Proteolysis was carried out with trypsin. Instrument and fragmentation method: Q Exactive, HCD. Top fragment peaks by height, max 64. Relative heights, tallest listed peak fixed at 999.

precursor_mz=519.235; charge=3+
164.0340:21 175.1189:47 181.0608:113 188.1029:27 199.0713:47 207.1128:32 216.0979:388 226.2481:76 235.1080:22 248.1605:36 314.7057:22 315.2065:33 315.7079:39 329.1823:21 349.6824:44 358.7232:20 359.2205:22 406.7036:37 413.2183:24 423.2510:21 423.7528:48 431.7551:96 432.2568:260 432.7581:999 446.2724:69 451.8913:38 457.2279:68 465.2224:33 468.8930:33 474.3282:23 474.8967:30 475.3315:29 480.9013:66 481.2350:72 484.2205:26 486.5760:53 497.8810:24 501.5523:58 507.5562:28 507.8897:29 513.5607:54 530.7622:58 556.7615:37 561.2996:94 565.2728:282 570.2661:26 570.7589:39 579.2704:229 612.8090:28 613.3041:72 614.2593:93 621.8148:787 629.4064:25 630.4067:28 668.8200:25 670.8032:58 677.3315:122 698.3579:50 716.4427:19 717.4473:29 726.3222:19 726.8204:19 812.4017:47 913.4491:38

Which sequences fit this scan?
SQLS[+79.9663]FTNHDSLAR - 0.99

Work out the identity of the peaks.
y11-H3PO4++	621.8148
b2+	216.0979
y10-H3PO4++	565.2728
y5+	561.2996
y10++	614.2593
y4+	446.2724
y8++	457.2279
y9++	530.7622
y11++	670.8032
parent-NH3+++	513.5607
parent-H3PO4+++	486.5760
y6+	698.3579
b2-NH3+	199.0713
y1+	175.1189
y7+	812.4017
y6++	349.6824
y8+	913.4491
y7++	406.7036
a2+	188.1029
b3+	329.1823
y12-NH3++ 13C	726.8204
y12-NH3++	726.3222

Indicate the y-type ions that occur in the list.
y1, y4, y5, y6, y7, y8, y9, y10 and y11.

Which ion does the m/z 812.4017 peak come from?
m/z 812.4017 is labelled y7+, which refers to the last 7 residues (NHDSLAR), charge 1+.

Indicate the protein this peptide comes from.
Transcription factor bHLH128 (BHLH128, Q8H102), residues 186 to 198 (not unique: other genes encoding it, 1).